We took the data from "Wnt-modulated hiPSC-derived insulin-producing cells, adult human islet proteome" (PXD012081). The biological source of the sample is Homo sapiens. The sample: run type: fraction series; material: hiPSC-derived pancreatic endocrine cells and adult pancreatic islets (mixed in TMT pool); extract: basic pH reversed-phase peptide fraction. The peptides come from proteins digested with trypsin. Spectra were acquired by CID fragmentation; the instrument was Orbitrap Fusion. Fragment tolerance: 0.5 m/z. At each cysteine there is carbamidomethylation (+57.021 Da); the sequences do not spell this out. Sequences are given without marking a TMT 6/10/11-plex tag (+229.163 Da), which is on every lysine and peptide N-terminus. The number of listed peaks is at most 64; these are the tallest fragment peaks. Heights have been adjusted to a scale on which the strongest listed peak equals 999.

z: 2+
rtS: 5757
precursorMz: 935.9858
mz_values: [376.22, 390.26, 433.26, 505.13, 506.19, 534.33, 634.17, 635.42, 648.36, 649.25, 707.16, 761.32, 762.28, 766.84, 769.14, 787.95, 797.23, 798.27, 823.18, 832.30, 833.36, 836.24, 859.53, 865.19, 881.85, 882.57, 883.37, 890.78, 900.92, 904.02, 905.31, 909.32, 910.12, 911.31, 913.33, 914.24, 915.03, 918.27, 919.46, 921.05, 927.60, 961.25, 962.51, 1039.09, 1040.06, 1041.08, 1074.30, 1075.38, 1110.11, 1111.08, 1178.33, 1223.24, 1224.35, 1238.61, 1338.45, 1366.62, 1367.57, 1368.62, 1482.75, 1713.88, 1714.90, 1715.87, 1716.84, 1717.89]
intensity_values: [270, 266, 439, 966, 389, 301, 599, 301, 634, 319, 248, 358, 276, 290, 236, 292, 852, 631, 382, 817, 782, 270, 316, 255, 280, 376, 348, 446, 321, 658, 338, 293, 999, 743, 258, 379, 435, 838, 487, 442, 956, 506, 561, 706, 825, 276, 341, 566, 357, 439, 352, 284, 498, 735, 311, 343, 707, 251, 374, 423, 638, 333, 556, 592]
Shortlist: {"CDEYIEALNTGK": "secure, 99%"}
Modified residues: only the fixed ones | Formula: C75[13C]8H133N17[15N]2O27S | Explained intensity: 32% | Observed mass: 1869.957 Da
Fragment ions:
  376.22 y1+
  390.26 b1+
  433.26 y2+
  505.13 b2+
  506.19 b2+ 13C
  534.33 y3+
  634.17 b3+
  648.36 y4+
  649.25 y4+ 13C
  761.32 y5+
  769.14 a4+
  797.23 b4+
  832.30 y6+
  910.12 b5+
  911.31 b5+ 13C
  961.25 y7+
  1074.30 y8+
  1223.24 b8+
  1366.62 y10+